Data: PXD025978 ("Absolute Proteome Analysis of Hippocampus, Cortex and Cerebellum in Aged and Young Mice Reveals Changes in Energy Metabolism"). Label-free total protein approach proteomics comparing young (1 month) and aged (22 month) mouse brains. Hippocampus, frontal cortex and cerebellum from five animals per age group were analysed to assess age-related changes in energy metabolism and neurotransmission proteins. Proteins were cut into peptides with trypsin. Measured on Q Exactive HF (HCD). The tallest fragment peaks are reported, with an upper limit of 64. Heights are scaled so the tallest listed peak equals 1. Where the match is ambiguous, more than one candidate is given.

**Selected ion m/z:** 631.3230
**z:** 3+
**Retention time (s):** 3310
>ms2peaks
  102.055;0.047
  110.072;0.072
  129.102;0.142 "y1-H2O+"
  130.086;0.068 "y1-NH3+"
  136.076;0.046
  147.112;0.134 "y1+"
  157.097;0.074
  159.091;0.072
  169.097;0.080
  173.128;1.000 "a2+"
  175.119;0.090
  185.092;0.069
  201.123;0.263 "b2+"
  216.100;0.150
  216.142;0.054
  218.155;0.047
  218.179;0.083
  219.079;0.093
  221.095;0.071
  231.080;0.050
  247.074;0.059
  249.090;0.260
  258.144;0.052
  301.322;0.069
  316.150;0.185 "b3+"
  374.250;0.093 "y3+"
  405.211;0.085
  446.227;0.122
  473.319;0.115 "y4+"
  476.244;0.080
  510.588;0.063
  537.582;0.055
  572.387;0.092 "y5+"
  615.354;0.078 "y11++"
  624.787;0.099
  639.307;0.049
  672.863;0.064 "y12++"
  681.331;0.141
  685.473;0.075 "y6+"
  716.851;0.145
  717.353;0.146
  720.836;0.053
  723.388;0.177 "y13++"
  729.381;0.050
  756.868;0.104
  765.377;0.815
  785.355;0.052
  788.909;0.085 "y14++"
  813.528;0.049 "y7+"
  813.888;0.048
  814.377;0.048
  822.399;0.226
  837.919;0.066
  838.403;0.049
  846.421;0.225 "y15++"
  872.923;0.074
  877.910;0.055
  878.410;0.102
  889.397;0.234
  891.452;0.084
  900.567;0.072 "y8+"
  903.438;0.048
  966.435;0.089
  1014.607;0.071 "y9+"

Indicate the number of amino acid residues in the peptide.
17 amino acid residues.

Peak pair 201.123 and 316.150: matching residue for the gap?
Gap of 115.027 observed, consistent with residue mass 115.027 for aspartate (D).

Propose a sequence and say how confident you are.
1) SLDMTDNTNSQLVVRAK | 0.99